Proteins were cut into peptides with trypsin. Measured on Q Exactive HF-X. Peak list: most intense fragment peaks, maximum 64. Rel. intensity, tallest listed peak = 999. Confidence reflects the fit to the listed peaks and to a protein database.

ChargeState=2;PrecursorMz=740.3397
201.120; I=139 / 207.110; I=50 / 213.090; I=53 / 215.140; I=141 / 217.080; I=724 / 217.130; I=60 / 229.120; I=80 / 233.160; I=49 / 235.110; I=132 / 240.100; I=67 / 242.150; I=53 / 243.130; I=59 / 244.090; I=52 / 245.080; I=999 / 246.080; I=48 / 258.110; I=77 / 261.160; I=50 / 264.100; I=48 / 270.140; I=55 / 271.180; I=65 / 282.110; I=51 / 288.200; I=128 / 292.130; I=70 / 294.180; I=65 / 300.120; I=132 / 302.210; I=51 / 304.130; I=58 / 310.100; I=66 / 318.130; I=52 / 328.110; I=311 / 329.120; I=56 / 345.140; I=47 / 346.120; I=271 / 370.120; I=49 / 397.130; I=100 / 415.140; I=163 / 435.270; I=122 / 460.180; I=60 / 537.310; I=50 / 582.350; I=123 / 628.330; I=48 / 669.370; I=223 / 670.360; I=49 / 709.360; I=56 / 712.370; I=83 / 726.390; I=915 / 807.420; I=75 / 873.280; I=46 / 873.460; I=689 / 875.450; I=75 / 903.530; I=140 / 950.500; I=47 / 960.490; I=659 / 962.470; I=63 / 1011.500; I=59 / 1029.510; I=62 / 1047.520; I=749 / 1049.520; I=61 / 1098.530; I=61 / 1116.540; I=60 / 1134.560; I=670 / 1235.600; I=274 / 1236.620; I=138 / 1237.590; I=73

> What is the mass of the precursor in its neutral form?
A neutral mass of 1478.665 Da follows from (m/z − 1.00728) × 2.

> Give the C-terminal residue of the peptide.
R (arginine).

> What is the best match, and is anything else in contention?
- DETSSSFGSFFLR - 0.99

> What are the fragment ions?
{"217.080": "a2", "245.080": "b2", "261.160": "int. FL", "288.200": "y2", "292.130": "int. SFG", "318.130": "a3", "328.110": "b3-H2O", "346.120": "b3", "415.140": "b4-H2O", "435.270": "y3", "669.370": "y5", "709.360": "y6-NH3", "726.390": "y6", "873.460": "y7", "960.490": "y8", "1029.510": "y9-H2O", "1047.520": "y9", "1116.540": "y10-H2O", "1134.560": "y10", "1235.600": "y11"}

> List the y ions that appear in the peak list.
y2, y3, y5, y6, y7, y8, y9, y10 and y11.

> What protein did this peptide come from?
Leucine-rich PPR motif-containing protein, mitochondrial (Lrpprc, Q5SGE0), residues 365 to 377.

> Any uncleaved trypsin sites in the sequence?
The peptide contains none.